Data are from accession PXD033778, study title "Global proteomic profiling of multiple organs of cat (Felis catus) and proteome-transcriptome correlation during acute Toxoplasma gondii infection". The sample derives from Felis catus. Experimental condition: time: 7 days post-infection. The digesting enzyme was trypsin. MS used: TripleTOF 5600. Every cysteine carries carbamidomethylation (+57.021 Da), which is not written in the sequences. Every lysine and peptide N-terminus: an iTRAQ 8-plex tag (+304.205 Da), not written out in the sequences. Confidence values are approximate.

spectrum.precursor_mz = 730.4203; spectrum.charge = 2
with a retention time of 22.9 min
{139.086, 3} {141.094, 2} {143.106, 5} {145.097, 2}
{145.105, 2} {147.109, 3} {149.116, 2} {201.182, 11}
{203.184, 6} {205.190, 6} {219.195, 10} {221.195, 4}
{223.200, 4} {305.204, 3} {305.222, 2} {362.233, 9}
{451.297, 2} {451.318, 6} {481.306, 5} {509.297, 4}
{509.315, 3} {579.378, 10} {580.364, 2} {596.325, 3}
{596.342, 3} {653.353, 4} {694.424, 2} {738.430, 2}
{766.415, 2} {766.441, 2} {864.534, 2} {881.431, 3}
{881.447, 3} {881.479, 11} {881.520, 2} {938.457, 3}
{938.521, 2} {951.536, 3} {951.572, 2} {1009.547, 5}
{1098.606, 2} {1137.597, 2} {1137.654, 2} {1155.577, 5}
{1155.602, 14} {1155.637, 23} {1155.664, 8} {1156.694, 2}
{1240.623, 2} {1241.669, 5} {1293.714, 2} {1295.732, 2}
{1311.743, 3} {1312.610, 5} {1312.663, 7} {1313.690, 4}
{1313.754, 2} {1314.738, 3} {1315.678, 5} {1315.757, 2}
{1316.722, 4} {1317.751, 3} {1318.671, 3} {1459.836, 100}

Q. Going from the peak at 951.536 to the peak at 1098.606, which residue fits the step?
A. The gap amounts to 147.070; the matching residue is phenylalanine (F) at residue mass 147.068.

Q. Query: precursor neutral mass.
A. A neutral mass of 1458.826 Da follows from (m/z − 1.00728) × 2.

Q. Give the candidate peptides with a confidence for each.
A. GFSGLDGAK (99%)

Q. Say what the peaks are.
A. 362.233 b1, 451.318 y1, 481.306 a2, 509.297 b2, 579.378 y3, 596.342 b3, 653.353 b4, 766.441 b5, 881.479 b6, 951.536 y7, 1098.606 y8, 1459.836 prec

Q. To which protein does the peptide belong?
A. Collagen type I alpha 1 chain (COL1A1, A0ABI7YWL3), residues 266 to 274.

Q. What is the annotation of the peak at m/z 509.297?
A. The peak at m/z 509.297 is b2: the first 2 residues (GF), charge 1+.